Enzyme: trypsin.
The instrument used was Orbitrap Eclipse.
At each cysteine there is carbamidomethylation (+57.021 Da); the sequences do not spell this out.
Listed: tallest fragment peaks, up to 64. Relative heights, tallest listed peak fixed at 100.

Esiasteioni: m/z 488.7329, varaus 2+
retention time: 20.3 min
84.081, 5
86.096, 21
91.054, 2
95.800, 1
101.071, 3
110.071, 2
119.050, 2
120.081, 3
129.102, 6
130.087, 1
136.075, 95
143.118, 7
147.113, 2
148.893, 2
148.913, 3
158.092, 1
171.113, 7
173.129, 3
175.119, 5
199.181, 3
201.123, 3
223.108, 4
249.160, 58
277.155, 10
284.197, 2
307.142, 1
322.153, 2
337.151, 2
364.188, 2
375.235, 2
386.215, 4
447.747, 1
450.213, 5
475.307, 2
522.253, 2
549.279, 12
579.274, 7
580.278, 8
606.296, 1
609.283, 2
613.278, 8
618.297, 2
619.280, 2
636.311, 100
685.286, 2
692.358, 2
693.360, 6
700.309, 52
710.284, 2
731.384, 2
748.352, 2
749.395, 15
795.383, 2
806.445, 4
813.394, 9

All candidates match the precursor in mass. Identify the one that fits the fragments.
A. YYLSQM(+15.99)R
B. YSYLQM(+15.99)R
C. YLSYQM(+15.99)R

The answer is C. b and y ions matched in the spectrum: 4 for A, 4 for B and 9 for C.

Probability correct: 0.99
Marked peaks: {"86.096": "imm(L/I)", "101.071": "imm(Q)", "136.075": "imm(Y)", "158.092": "y1-NH3", "173.129": "LS-CO internal", "175.119": "y1", "201.123": "LS internal", "249.160": "a2", "277.155": "b2", "307.142": "y4²⁺", "322.153": "y2", "364.188": "b3", "386.215": "y3-CH4SO", "450.213": "y3", "549.279": "y4-CH4SO", "613.278": "y4", "636.311": "y5-CH4SO", "700.309": "y5", "749.395": "y6-CH4SO", "795.383": "y6-H2O", "813.394": "y6"}
Probable second peptide in the scan: AVLLGSSGSGK, charge 2, m/z 488.28; its peaks: y1 147.113, b2 171.113, b3 284.197, y6 522.253, y7 579.274, y8 692.358